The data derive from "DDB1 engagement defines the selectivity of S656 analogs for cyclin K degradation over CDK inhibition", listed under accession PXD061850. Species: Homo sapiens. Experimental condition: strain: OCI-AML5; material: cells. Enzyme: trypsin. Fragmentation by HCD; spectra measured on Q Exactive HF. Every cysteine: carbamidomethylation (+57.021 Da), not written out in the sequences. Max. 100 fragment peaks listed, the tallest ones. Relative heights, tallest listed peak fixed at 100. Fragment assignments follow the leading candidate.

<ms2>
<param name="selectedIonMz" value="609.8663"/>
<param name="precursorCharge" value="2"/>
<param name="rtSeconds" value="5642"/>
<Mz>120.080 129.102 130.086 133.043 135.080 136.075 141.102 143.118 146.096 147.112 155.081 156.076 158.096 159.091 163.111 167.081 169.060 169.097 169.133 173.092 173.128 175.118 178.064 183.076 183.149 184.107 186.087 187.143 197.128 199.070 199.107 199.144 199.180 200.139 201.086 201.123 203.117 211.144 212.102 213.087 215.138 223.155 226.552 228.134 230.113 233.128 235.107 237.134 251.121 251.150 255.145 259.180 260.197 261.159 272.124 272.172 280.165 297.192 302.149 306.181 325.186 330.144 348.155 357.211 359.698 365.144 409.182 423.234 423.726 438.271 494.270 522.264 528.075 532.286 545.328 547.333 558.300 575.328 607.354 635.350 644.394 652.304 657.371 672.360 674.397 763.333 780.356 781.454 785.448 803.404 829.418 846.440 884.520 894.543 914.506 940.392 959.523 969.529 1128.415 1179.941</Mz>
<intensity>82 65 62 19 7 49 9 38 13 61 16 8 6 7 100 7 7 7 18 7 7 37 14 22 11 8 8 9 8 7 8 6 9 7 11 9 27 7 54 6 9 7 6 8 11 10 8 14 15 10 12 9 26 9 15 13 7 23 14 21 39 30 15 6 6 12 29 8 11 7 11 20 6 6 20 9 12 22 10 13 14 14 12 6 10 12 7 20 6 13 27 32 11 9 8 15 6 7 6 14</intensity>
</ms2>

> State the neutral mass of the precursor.
Evaluating 2 × (m/z − 1.00728) gives 1217.718 Da.

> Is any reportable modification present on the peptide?
Yes. To be listed: an acetaldehyde adduct on the N-terminus.

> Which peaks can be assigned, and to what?
129.10: y1-H2O
130.09: y1-NH3
147.11: y1
212.10: b2
325.19: b3
846.44: b8
409.18: internal-HVGD
829.42: b8-NH3
260.20: y2
297.19: a3
575.33: b5
781.45: y7
545.33: y5
155.08: b1
272.12: internal-VGD
644.39: y6
558.30: b5-NH3
657.37: b6-NH3
423.73: b8++
674.40: b6
547.33: a5
894.54: y8
184.11: a2
438.27: b4
959.52: b9
357.21: b7-H2O++

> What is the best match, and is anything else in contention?
  [Delta:H(2)C(2)]-QGLLHVGDIIK | fairly high

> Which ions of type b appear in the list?
b1, b2, b3, b4, b5, b6, b8 and b9.